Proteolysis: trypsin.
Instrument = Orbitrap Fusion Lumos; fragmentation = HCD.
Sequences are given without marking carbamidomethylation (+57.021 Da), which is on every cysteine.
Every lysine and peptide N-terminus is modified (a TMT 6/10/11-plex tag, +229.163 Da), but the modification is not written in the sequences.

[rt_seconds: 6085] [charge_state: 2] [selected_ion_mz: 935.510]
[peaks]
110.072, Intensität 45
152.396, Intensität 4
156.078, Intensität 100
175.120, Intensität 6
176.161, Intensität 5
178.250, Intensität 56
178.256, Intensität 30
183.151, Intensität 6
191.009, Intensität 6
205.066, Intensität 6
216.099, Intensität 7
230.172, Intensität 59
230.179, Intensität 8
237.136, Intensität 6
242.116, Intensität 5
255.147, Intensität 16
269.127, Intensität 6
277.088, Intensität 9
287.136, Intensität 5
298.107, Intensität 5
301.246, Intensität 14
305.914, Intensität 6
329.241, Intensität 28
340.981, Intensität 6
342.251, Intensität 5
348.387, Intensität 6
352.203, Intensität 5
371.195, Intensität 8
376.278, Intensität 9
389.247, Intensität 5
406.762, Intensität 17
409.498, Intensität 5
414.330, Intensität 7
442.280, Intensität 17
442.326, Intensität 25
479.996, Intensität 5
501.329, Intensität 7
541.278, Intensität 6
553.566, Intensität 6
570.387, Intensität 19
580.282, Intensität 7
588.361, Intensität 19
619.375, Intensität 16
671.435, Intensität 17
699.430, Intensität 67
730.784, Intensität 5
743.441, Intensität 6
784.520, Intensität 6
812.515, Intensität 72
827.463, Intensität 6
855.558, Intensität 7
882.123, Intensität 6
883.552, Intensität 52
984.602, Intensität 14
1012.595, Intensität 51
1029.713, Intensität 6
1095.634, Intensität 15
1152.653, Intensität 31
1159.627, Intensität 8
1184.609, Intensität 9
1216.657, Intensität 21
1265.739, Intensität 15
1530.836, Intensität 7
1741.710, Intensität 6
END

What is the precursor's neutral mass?
The expression (m/z − 1.00728) × 2 evaluates to 1869.005 Da.

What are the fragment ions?
y1+: 156.078
b5+: 812.515
b4+: 699.430
tag ion: 230.172
b6+: 883.552
b7+: 1012.595
immonium H: 110.072
b9-CH4SO+: 1152.653
b1+: 329.241
b2+: 442.326
b9+: 1216.657
b3+: 570.387
a4+: 671.435
y2+: 255.147
b8-CH4SO+: 1095.634
b10-CH4SO+: 1265.739
a1+: 301.246
a7+: 984.602
int(EM[Oxidation]): 277.088
int(IQE): 371.195
b8+: 1159.627
a2+: 414.330
a6+: 855.558
int(TN): 216.099
y5+: 541.278
int(M[Oxidation]G): 205.066
y2-H2O+: 237.136
a5+: 784.520
int(ATN-H2O): 269.127
int(ATN): 287.136

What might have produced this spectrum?
VIQELAEM[Oxidation]GIATNVH, high, 99%

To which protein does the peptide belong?
DegT/DnrJ/EryC1/StrS aminotransferase (Dhaf_1037, B8FZM3), residues 315 to 329.

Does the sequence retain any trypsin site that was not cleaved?
The peptide contains none.

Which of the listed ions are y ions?
y1, y2 and y5.